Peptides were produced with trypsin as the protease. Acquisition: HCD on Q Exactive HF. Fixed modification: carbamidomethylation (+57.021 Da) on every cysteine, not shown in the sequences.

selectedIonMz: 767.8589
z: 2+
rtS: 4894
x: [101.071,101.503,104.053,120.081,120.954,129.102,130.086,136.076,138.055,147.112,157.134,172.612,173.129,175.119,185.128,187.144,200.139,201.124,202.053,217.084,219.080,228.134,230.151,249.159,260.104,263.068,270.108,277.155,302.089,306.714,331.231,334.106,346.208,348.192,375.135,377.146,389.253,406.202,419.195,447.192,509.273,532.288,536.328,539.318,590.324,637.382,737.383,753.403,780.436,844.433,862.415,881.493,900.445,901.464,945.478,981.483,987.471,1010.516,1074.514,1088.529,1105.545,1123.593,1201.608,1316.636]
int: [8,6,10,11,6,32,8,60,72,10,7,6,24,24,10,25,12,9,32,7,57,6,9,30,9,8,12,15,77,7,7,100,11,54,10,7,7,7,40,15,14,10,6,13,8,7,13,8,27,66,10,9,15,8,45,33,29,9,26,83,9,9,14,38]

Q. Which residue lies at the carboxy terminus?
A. K, lysine.

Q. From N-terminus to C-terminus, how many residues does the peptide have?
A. The peptide is 13 residues long.

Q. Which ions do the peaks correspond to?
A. {"147.112": "y1 +K", "346.208": "y3 +AQ", "509.273": "y4 +Y", "737.383": "y6 +LD", "900.445": "y7 +Y", "987.471": "y8 +S", "1088.529": "y9 +T", "1201.608": "y10 +I", "1316.636": "y11 +D", "219.080": "b2 +AM[Oxidation]", "334.106": "b3 +D", "447.192": "b4 +I", "129.102": "y1-H2O", "130.086": "y1-NH3", "270.108": "b3-CH4SO", "419.195": "a4", "101.071": "imm. Q", "104.053": "imm. M", "136.076": "imm. Y"}

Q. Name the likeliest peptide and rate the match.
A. AM[Oxidation]DITSYLDYAQK
How sure: secure, 99%
Probable second peptide in the scan: AIYLETPTNPLM[Oxidation]R [z=2] - y1 175.119, b2 185.128, b3 348.192, y4 532.288, y7 844.433, y8 945.478